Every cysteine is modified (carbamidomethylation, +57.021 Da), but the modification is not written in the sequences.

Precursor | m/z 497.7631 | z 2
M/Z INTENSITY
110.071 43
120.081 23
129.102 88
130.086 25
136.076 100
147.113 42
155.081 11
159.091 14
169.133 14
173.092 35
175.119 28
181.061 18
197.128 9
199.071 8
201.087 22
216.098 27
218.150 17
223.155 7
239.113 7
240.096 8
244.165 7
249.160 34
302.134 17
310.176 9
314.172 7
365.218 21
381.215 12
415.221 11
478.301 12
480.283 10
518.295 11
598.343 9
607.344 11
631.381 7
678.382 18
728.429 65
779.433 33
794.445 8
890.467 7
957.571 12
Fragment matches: y1 +K (147.113), y2 +A (218.150), y3 +F (365.218), y4 +L (478.301), y5 +E (607.344), y6 +A (678.382), y7 +T (779.433), b2 +SQ (216.098), y1-18 (129.102), y1-17 (130.086), y7-18^2 (381.215), y8-17 (890.467), b2-17 (199.071), TAE internal (302.134), AEL internal (314.172), TAEL internal (415.221), Imm-F (120.081)
Proposed peptides:
  SQTAELFAK [0.99]
Chemical formula: C44H71N11O15
Calculated monoisotopic mass: 993.5131 Da
Precursor mass error: -1.5 ppm
Matched intensity: 44%
Cleavages seen: 7 of 8
Protein: DnaJ heat shock protein family (Hsp40) member C13 (Dnajc13, D4AFX7)
Position in protein: 1878-1886
Protein's organism: Mus musculus
Probable co-eluting peptide: YIQQTKPLTLER [z=3] - y1 (175.119), y4 (518.295), y5 (631.381), y6 (728.429), y8 (957.571)

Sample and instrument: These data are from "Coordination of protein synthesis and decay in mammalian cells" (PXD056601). The sample material stems from Mus musculus. Cleavage enzyme: trypsin. Measured on Orbitrap Exploris 480 (HCD).